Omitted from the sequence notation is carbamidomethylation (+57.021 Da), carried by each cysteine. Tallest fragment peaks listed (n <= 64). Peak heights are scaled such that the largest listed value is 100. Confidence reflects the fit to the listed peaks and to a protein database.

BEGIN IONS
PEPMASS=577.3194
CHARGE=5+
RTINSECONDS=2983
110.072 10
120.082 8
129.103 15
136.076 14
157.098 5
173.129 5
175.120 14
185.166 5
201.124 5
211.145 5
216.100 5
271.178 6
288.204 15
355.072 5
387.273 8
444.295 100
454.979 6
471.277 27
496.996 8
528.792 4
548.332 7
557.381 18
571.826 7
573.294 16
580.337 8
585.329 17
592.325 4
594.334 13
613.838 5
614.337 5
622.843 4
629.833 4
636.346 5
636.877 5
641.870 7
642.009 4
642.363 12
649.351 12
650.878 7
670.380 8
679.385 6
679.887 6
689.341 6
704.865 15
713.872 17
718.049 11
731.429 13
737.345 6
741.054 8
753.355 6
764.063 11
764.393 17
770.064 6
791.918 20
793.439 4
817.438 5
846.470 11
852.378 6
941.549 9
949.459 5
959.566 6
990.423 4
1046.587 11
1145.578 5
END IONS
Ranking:
1. QAFREGKVASLIGVEGGHSIDSSLGVLR - very high
PTMs: none
Matched intensity: 69%
Backbone bonds with an ion: 17 of 27
Neutral mass: 2881.561 Da
Order taken from the database: Q1-G6, V8-L11
Peak assignments: y1 (175.120), y2 (288.204), y3 (387.273), y4 (444.295), y5 (557.381), y8 (846.470), y9 (959.566), y10 (1046.587), y11++ (592.325), y13++ (649.351), y14++ (713.872), y16++ (791.918), b6 (689.341), b7 (817.438), b11++ (594.334), b12++ (650.878), b13++ (679.385), b15++ (793.439), b19+++ (642.009), b21+++ (718.049), y2-NH3 (271.178), y9-H2O (941.549), y9-H2O++ (471.277), y14-H2O++ (704.865), b10-H2O++ (528.792), b11-H2O++ (585.329), b12-H2O++ (641.870), b12-NH3++ (642.363), b13-H2O++ (670.380), GV-CO internal (129.103), GV internal (157.098), SL-CO internal (173.129), SL internal (201.124), H immonium (110.072), F immonium (120.082), b13++ isotope (679.887)

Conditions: The material is from Homo sapiens. Protein cleavage by trypsin. These are HCD spectra.